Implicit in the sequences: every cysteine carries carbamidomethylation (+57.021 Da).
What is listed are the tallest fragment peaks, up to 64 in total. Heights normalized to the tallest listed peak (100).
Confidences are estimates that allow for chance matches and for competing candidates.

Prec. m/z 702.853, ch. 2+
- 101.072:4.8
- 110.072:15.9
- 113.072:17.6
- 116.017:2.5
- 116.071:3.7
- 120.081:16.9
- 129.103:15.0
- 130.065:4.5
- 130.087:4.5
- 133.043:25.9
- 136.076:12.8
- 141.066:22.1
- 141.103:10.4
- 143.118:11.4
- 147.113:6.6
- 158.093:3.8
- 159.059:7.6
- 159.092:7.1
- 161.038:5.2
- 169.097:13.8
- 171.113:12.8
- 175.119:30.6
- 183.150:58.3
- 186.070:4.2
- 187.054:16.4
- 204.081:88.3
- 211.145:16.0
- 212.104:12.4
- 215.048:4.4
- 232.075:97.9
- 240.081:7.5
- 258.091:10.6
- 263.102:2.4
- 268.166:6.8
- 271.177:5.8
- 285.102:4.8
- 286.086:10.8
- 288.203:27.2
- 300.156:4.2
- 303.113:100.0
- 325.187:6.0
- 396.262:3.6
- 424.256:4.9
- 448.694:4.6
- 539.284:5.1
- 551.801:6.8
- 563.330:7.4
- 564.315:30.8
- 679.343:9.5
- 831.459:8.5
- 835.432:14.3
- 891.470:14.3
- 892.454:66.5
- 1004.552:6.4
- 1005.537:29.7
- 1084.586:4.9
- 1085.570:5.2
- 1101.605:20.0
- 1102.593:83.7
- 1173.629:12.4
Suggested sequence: CAAPLGGVDFQ(+0.98)LR
Est. probability: 98%
Monoisotopic mass: 1403.6867 Da; Explained intensity: 75%; From protein: Alpha-1-B glycoprotein (A1BG, F6VJR6); Position in protein: 235-247; Species: Equus caballus; Precursor neutral mass: 1403.691 Da
Fragment ions: b3 303.113, b2 232.075, a2 204.081, y10 1102.593, y8 892.454, PL-CO internal 183.150, y4 564.315, y1 175.119, y9 1005.537, y2 288.203, a1 133.043, immonium F 120.081, PL internal 211.145, y7 835.432, AP internal 169.097, LG internal 171.113, y11 1173.629, LG-CO internal 143.118, AP-CO internal 141.103, y5 679.343, y10++ 551.801, PLG internal 268.166, PLGG internal 325.187, y2-NH3 271.177, y10-NH3 1085.570, PLGGVD internal 539.284, y10-H2O 1084.586, PLGGV internal 424.256, b3-H2O 285.102, y1-NH3 158.093, DF internal 263.102

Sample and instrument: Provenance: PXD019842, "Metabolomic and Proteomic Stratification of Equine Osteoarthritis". The material is from Equus caballus. Sample details: material: synovial fluid; extract: native (no depletion). Proteolysis was carried out with trypsin. The spectra were recorded on Q Exactive.